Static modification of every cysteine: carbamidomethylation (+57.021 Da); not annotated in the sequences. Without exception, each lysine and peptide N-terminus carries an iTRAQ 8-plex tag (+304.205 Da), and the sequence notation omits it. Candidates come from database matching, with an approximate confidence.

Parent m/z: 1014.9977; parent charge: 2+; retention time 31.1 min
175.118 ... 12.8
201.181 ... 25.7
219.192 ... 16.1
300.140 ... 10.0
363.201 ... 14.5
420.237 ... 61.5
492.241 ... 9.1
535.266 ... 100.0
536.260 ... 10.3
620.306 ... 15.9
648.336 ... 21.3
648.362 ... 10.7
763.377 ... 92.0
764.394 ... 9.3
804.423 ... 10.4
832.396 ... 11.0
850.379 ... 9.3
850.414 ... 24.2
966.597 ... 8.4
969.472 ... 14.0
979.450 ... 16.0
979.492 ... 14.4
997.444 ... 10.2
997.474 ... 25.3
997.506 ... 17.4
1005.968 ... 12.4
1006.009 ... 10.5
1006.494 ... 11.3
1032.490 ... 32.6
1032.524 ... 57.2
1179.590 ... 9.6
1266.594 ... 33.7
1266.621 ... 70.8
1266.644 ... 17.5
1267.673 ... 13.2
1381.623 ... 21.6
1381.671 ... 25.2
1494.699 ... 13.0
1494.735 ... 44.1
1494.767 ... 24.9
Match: DDLDSFPMAIQESTR - very high
Matched intensity: 66%
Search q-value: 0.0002
Order not shown by the fragments: P7-M8, A9-I10, S13-T14
Fragment matches:
y1 175.118
y3 363.201
y4 492.241
y5 620.306
y7 804.423
y9 1032.524
y10 1179.590
y11 1266.621
y12 1381.623
y13 1494.735
b1 420.237
b2 535.266
b3 648.362
b4 763.377
b5 850.414
b6 997.474
b5-H2O 832.396
b6-H2O 979.450
parent-H2O 2+ 1006.009
parent-NH3 2+ 1006.494
internal-PMA 300.140

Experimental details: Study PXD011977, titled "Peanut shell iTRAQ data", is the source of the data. The sample material stems from Arachis hypogaea. The sample: run type: fraction series; material: shell; extract: high-pH reversed-phase peptide fraction; itraq channels: mixed treatment conditions. The digest was prepared with trypsin. Run on TripleTOF 5600.